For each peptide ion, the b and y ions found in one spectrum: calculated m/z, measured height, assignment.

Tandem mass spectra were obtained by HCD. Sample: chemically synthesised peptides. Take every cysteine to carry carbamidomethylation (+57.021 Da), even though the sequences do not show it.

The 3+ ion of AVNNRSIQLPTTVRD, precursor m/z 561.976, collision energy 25
<pre>
m_z=134.0448 h=60 ion=y1
m_z=171.1128 h=110 ion=b2
m_z=285.1557 h=30 ion=b3
m_z=344.6848 h=600 ion=y6^2
m_z=378.2116 h=20 ion=b7^2
m_z=389.2143 h=20 ion=y3
m_z=401.2269 h=70 ion=y7^2
m_z=442.2408 h=360 ion=b8^2
m_z=465.2562 h=10 ion=y8^2
m_z=498.7829 h=220 ion=b9^2
m_z=555.2997 h=10 ion=b5
m_z=591.3097 h=90 ion=y5
m_z=642.3318 h=20 ion=b6
m_z=643.3647 h=20 ion=y11^2
m_z=688.3624 h=1000 ion=y6
m_z=700.3862 h=50 ion=y12^2
m_z=755.4158 h=100 ion=b7
m_z=757.4077 h=410 ion=y13^2
m_z=801.4465 h=110 ion=y7
m_z=883.4744 h=230 ion=b8
m_z=929.5051 h=40 ion=y8
m_z=996.5585 h=230 ion=b9
</pre>

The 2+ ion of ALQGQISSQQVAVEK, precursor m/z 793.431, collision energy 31
<pre>
m_z=147.1128 h=100 ion=y1
m_z=185.1284 h=270 ion=b2
m_z=276.1554 h=240 ion=y2
m_z=313.1870 h=250 ion=b3
m_z=370.2085 h=150 ion=b4
m_z=375.2238 h=210 ion=y3
m_z=446.2609 h=440 ion=y4
m_z=498.2671 h=190 ion=b5
m_z=545.3293 h=170 ion=y5
m_z=611.3511 h=100 ion=b6
m_z=673.3879 h=130 ion=y6
m_z=698.3832 h=20 ion=b7
m_z=701.3702 h=40 ion=y13^2
m_z=785.4152 h=20 ion=b8
m_z=801.4465 h=80 ion=y7
m_z=888.4785 h=280 ion=y8
m_z=913.4738 h=20 ion=b9
m_z=975.5106 h=1000 ion=y9
m_z=1041.5323 h=20 ion=b10
m_z=1088.5946 h=490 ion=y10
m_z=1140.6007 h=20 ion=b11
m_z=1211.6378 h=10 ion=b12
m_z=1216.6532 h=90 ion=y11
m_z=1273.6747 h=490 ion=y12
m_z=1401.7333 h=30 ion=y13
</pre>

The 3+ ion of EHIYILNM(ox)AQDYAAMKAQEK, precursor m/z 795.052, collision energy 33
<pre>
m_z=147.1128 h=178 ion=y1
m_z=267.1088 h=1000 ion=b2
m_z=276.1554 h=55 ion=y2
m_z=380.1928 h=658 ion=b3
m_z=403.2155 h=27 ion=y7^2
m_z=438.7340 h=41 ion=y8^2
m_z=475.2511 h=343 ion=y4
m_z=515.7549 h=164 ion=b8^2
m_z=520.2657 h=96 ion=y9^2
m_z=543.2562 h=260 ion=b4
m_z=577.7792 h=41 ion=y10^2
m_z=603.3461 h=247 ion=y5
m_z=641.8085 h=27 ion=y11^2
m_z=656.3402 h=343 ion=b5
m_z=677.3270 h=41 ion=y12^2
m_z=734.3865 h=343 ion=y6
m_z=750.8447 h=41 ion=y13^2
m_z=769.4243 h=205 ion=b6
m_z=805.4236 h=384 ion=y7
m_z=807.8661 h=123 ion=y14^2
m_z=864.4082 h=151 ion=y15^2
m_z=876.4608 h=384 ion=y8
m_z=883.4672 h=192 ion=b7
m_z=1002.4819 h=110 ion=y17^2
m_z=1030.5027 h=55 ion=b8
m_z=1039.5240 h=288 ion=y9
m_z=1101.5398 h=41 ion=b9
m_z=1127.5533 h=41 ion=y19^2
m_z=1154.5510 h=301 ion=y10
m_z=1282.6096 h=137 ion=y11
m_z=1353.6467 h=96 ion=y12
</pre>

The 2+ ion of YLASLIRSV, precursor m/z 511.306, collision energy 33
<pre>
m_z=205.1183 h=10 ion=y2
m_z=277.1547 h=380 ion=b2
m_z=348.1918 h=40 ion=b3
m_z=361.2194 h=70 ion=y3
m_z=474.3035 h=150 ion=y4
m_z=587.3875 h=100 ion=y5
m_z=674.4196 h=320 ion=y6
m_z=745.4567 h=1000 ion=y7
m_z=858.5407 h=110 ion=y8
</pre>

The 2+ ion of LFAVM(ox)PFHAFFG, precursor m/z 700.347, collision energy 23
<pre>
m_z=223.1077 h=500 ion=y2
m_z=261.1598 h=1000 ion=b2
m_z=332.1969 h=660 ion=b3
m_z=370.1761 h=70 ion=y3
m_z=431.2653 h=280 ion=b4
m_z=485.2180 h=60 ion=y8^2
m_z=515.7626 h=160 ion=b9^2
m_z=534.7522 h=170 ion=y9^2
m_z=570.2708 h=310 ion=y10^2
m_z=578.3007 h=480 ion=b5
m_z=589.2968 h=350 ion=b10^2
m_z=643.8050 h=210 ion=y11^2
m_z=662.8310 h=410 ion=b11^2
m_z=822.3933 h=980 ion=y7
m_z=969.4287 h=780 ion=y8
m_z=1030.5179 h=120 ion=b9
m_z=1068.4972 h=440 ion=y9
m_z=1139.5343 h=850 ion=y10
m_z=1177.5863 h=370 ion=b10
</pre>

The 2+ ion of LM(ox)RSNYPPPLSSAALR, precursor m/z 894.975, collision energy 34
<pre>
m_z=175.1190 h=420 ion=y1
m_z=288.2030 h=40 ion=y2
m_z=430.2773 h=40 ion=y4
m_z=488.2395 h=30 ion=b8^2
m_z=504.7955 h=170 ion=y10^2
m_z=517.3093 h=30 ion=y5
m_z=536.7659 h=40 ion=b9^2
m_z=604.3413 h=40 ion=y6
m_z=764.9152 h=140 ion=y14^2
m_z=781.3661 h=100 ion=b6
m_z=911.5309 h=290 ion=y9
m_z=1008.5837 h=1000 ion=y10
m_z=1171.6470 h=170 ion=y11
m_z=1285.6899 h=90 ion=y12
m_z=1372.7219 h=190 ion=y13
</pre>

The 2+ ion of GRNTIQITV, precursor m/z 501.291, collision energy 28
<pre>
m_z=118.0863 h=130 ion=y1
m_z=219.1339 h=800 ion=y2
m_z=271.6559 h=40 ion=b5^2
m_z=332.2180 h=40 ion=y3
m_z=335.6852 h=220 ion=b6^2
m_z=392.2272 h=90 ion=b7^2
m_z=429.2205 h=50 ion=b4
m_z=442.7511 h=360 ion=b8^2
m_z=460.2766 h=20 ion=y4
m_z=542.3045 h=290 ion=b5
m_z=670.3631 h=1000 ion=b6
m_z=783.4471 h=850 ion=b7
m_z=884.4948 h=150 ion=b8
</pre>

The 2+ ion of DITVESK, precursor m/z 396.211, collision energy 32
<pre>
m_z=147.1128 h=230 ion=y1
m_z=229.1183 h=200 ion=b2
m_z=234.1448 h=690 ion=y2
m_z=330.1660 h=120 ion=b3
m_z=363.1874 h=380 ion=y3
m_z=462.2558 h=210 ion=y4
m_z=563.3035 h=1000 ion=y5
</pre>

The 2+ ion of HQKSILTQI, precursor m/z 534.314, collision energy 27
<pre>
m_z=132.1019 h=270 ion=y1
m_z=260.1605 h=760 ion=y2
m_z=266.1248 h=670 ion=b2
m_z=354.2136 h=130 ion=b6^2
m_z=361.2082 h=450 ion=y3
m_z=404.7374 h=280 ion=b7^2
m_z=468.7667 h=1000 ion=b8^2
m_z=594.3358 h=340 ion=b5
m_z=707.4199 h=930 ion=b6
m_z=802.5033 h=380 ion=y7
m_z=808.4676 h=910 ion=b7
m_z=930.5618 h=340 ion=y8
m_z=936.5261 h=180 ion=b8
</pre>

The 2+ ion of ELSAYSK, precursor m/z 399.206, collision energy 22
<pre>
m_z=147.1128 h=80 ion=y1
m_z=234.1448 h=380 ion=y2
m_z=243.1339 h=60 ion=b2
m_z=278.1423 h=280 ion=y5^2
m_z=334.6843 h=30 ion=y6^2
m_z=397.2082 h=610 ion=y3
m_z=468.2453 h=300 ion=y4
m_z=555.2773 h=1000 ion=y5
m_z=668.3614 h=40 ion=y6
</pre>

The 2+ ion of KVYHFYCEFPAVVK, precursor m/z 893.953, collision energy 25
<pre>
m_z=147.1128 h=450 ion=y1
m_z=246.1812 h=570 ion=y2
m_z=513.3395 h=670 ion=y5
m_z=528.2929 h=430 ion=b4
m_z=675.3613 h=370 ion=b5
m_z=686.3132 h=260 ion=b10^2
m_z=698.8395 h=460 ion=y11^2
m_z=721.8317 h=790 ion=b11^2
m_z=771.3659 h=1000 ion=b12^2
m_z=780.3712 h=670 ion=y12^2
m_z=820.9001 h=290 ion=b13^2
m_z=829.9054 h=300 ion=y13^2
m_z=838.4246 h=270 ion=b6
m_z=1112.5444 h=570 ion=y9
m_z=1127.4979 h=280 ion=b8
m_z=1259.6129 h=830 ion=y10
m_z=1274.5663 h=390 ion=b9
m_z=1396.6719 h=280 ion=y11
m_z=1541.7246 h=470 ion=b12
</pre>

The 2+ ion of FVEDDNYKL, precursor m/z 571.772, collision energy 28
<pre>
m_z=132.1019 h=20 ion=y1
m_z=247.1441 h=380 ion=b2
m_z=260.1969 h=140 ion=y2
m_z=376.1867 h=30 ion=b3
m_z=423.2602 h=60 ion=y3
m_z=498.2376 h=20 ion=y8^2
m_z=537.3031 h=60 ion=y4
m_z=652.3301 h=90 ion=y5
m_z=720.2835 h=10 ion=b6
m_z=767.3570 h=180 ion=y6
m_z=883.3469 h=20 ion=b7
m_z=896.3996 h=1000 ion=y7
m_z=995.4680 h=170 ion=y8
</pre>

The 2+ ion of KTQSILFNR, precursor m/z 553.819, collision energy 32
<pre>
m_z=175.1190 h=120 ion=y1
m_z=230.1499 h=110 ion=b2
m_z=289.1619 h=70 ion=y2
m_z=358.2085 h=30 ion=b3
m_z=436.2303 h=200 ion=y3
m_z=439.2481 h=10 ion=y7^2
m_z=445.2405 h=20 ion=b4
m_z=489.7720 h=10 ion=y8^2
m_z=549.3143 h=430 ion=y4
m_z=558.3246 h=50 ion=b5
m_z=662.3984 h=220 ion=y5
m_z=671.4086 h=30 ion=b6
m_z=749.4304 h=640 ion=y6
m_z=818.4771 h=10 ion=b7
m_z=877.4890 h=760 ion=y7
m_z=978.5367 h=1000 ion=y8
</pre>